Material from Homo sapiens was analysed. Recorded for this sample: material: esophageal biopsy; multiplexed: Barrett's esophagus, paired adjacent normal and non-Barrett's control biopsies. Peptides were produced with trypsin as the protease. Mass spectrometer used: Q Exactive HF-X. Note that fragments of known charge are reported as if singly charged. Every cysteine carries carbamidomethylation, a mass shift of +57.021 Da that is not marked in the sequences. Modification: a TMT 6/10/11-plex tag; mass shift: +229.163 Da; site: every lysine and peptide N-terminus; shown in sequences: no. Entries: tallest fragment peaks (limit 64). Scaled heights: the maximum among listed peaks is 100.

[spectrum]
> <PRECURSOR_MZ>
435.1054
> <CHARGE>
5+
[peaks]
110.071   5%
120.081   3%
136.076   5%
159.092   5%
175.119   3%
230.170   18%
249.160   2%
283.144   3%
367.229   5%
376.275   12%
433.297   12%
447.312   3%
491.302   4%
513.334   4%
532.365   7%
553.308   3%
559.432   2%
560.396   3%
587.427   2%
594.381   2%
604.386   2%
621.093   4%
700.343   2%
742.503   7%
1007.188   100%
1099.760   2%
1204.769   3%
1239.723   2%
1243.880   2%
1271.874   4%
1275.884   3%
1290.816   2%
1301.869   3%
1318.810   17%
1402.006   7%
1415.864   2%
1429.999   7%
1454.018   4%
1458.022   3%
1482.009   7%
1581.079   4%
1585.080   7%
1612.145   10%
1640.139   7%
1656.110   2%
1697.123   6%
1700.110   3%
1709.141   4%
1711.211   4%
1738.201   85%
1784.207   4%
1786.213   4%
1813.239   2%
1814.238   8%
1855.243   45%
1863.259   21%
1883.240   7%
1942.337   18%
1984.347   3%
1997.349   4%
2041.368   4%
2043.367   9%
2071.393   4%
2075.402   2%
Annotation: 376.28 y1+ +K, 433.30 y2+ +G, 532.37 y3+ +V, 742.50 y5+ +PL, 1099.76 y6+ +K, 1585.08 y8+ +QK, 587.43 b1+ +K, 1430.00 b4+ +QKK, 1640.14 b6+ +PL, 559.43 a1+, 1402.01 a4+, 1612.15 a6+, 230.17 tag ion
Best hit: KQKKPLVGK [probable, 90%]
Mass error: +0.1 ppm
Backbone bonds with an ion: 6 of 8
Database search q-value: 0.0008
Protein match: Large ribosomal subunit protein uL4 (RPL4, P36578)
Protein's organism: Homo sapiens
Precursor neutral mass: 2170.491 Da